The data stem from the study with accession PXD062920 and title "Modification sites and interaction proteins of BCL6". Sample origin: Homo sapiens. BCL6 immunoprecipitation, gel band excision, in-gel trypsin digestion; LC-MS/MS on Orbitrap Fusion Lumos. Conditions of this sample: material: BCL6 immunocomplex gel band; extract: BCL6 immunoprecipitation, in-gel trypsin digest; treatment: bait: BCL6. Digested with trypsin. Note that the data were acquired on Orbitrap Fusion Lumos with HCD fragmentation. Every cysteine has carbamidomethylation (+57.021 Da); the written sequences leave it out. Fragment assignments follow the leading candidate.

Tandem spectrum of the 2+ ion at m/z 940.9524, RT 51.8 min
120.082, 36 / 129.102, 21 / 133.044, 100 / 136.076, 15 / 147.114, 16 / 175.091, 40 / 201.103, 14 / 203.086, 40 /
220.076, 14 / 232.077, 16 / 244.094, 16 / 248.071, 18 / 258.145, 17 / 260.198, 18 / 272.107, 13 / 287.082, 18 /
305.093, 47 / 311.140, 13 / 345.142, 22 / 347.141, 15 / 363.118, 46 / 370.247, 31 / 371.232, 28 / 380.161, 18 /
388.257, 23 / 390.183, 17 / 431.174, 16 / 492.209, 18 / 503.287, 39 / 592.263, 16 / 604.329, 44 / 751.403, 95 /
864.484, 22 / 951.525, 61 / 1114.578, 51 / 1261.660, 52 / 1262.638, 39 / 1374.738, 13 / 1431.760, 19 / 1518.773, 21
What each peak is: 147.114 is y1 +K | 260.198 is y2 +L | 388.257 is y3 +Q | 503.287 is y4 +D | 604.329 is y5 +T | 751.403 is y6 +F | 864.484 is y7 +I | 951.525 is y8 +S | 1114.578 is y9 +Y | 1261.660 is y10 +F | 1374.738 is y11 +L | 1431.760 is y12 +G | 1518.773 is y13 +S | 203.086 is b2 +MA | 363.118 is b3 +C | 129.102 is y1-H2O | 370.247 is y3-H2O | 371.232 is y3-NH3 | 175.091 is a2 | 220.076 is int. CS-CO | 232.077 is int. AC | 244.094 is int. DQ | 248.071 is int. CS | 258.145 is int. SGL | 287.082 is int. CSG-H2O | 305.093 is int. CSG | 311.140 is int. FY | 345.142 is int. TDQ | 492.209 is int. FTDQ | 120.082 is immonium F | 133.044 is immonium C(cam) | 136.076 is immonium Y
Ranking:
#1 MACSGLFYSIFTDQLK - firm
Modifications: only the fixed ones | Chemical formula: C85H129N19O25S2 | Error: +2.9 ppm | Bond coverage: 14 of 15 | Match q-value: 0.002 | Neutral mass: 1879.890 Da | Stretches of unproven order: M1-A2